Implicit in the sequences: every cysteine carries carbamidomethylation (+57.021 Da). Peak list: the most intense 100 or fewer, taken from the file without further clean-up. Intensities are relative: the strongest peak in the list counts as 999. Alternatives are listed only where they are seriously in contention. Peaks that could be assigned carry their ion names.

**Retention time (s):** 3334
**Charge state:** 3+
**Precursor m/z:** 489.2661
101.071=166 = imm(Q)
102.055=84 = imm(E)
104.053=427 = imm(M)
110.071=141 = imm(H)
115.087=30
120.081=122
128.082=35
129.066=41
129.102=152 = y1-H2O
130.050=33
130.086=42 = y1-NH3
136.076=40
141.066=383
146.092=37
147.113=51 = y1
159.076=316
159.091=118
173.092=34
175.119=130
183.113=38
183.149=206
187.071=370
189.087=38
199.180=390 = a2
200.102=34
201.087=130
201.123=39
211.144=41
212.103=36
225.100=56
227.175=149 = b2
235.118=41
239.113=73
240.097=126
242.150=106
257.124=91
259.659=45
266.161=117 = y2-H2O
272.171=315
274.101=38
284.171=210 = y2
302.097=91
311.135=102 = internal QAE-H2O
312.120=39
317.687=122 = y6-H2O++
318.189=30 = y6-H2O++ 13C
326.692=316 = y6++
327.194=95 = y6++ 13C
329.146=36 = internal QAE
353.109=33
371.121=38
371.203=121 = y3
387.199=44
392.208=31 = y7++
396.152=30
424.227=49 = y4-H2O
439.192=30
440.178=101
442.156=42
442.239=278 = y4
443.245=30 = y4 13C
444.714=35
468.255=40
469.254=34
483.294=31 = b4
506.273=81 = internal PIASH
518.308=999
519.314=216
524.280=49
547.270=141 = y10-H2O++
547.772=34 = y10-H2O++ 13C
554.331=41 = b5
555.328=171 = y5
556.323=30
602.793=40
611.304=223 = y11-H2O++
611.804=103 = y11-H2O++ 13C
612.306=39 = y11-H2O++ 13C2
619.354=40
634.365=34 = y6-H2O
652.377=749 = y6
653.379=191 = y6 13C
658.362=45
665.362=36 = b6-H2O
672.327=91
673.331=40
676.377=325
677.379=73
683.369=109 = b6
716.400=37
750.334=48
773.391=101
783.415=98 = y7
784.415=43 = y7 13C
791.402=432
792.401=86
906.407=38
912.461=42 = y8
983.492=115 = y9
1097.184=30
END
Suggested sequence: ILQQAEMPIASHK (99%)
PTMs: none | Elemental formula: C64H108N18O19S | Monoisotopic mass: 1464.7759 Da | Error: +0.4 ppm | Matched intensity: 46% | Cleavages seen: 10 of 12 | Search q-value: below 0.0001 | Precursor neutral mass: 1464.776 Da | Residues the ladder does not order: none

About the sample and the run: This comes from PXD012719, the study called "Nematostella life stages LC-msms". The sample derives from Nematostella vectensis. Digestion protease: trypsin. Spectra from Q Exactive, fragmentation method HCD.